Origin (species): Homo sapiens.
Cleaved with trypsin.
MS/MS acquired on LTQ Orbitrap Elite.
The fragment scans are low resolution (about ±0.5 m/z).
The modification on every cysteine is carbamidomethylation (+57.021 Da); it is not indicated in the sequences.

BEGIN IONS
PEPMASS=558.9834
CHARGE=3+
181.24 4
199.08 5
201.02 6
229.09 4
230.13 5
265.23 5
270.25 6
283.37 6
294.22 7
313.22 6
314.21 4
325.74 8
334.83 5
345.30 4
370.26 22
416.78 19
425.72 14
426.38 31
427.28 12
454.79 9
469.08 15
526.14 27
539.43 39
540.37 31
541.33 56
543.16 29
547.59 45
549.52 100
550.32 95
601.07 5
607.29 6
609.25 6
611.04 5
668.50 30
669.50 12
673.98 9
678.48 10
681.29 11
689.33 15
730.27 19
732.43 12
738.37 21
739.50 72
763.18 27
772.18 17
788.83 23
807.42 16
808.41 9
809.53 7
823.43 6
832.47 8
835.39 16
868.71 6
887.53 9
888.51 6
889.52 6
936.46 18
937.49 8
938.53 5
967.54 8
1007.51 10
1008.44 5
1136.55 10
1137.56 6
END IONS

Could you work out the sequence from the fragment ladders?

The precursor appears at m/z 558.9834 with charge 3+; its neutral mass is 1673.928 Da.

The y ions, taken from the C-terminus, build up from water plus a proton (19.018):
y2 313.22: +294.20 = a gap (could be F + F, or F + M(+15.99), or M + Y, or M(+15.99) + M(+15.99), in either order)
y3 426.38: +113.16 = L/I
y4 539.43: +113.05 = L/I
y5 668.50: +129.07 = E
y6 739.50: +71.00 = A
y7 868.71: +129.21 = E
Difference between MH+ and the last y ion: 806.23 = a gap that this step does not resolve

Take a proton (1.007) as the start and read the b series from the N-terminus:
b2 199.08: +198.07 = a gap (could be P + T, or V + V, in either order)
b3 314.21: +115.13 = D
b 678.48: +364.27 = a gap that this step does not resolve
b 807.42: +128.94 = E
b 936.46: +129.04 = E
b 1007.51: +71.05 = A
b 1136.55: +129.04 = E

From these steps alone: <198.07>D<364.27>EEAELL<294.20>. Read L as L or I.

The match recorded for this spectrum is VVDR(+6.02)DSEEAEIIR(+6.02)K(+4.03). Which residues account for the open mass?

VV weighs 198.137, for the gap of 198.07.
R(+6.02)DS weighs 364.180, for the gap of 364.27.
R(+6.02)K(+4.03) weighs 294.241, for the gap of 294.20.
Calculated mass 1673.929 Da; observed 1673.928 Da.

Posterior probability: 99%
Fragment annotation: [(313.22, "y(2)+"), (426.38, "y(3)+"), (539.43, "y(4)+"), (270.25, "y(4)++"), (668.50, "y(5)+"), (334.83, "y(5)++"), (739.50, "y(6)+"), (370.26, "y(6)++"), (868.71, "y(7)+"), (543.16, "y(9)++"), (681.29, "y(11)++"), (454.79, "y(11)+++"), (788.83, "y(13)++"), (526.14, "y(13)+++"), (199.08, "b(2)+"), (314.21, "b(3)+"), (678.48, "b(6)+"), (807.42, "b(7)+"), (936.46, "b(8)+"), (469.08, "b(8)++"), (1007.51, "b(9)+"), (1136.55, "b(10)+"), (763.18, "b(13)++"), (181.24, "b(2)-H2O+"), (427.28, "y(3)+ isotope"), (669.50, "y(5)+ isotope"), (808.41, "b(7)+ isotope"), (937.49, "b(8)+ isotope"), (1008.44, "b(9)+ isotope"), (1137.56, "b(10)+ isotope")]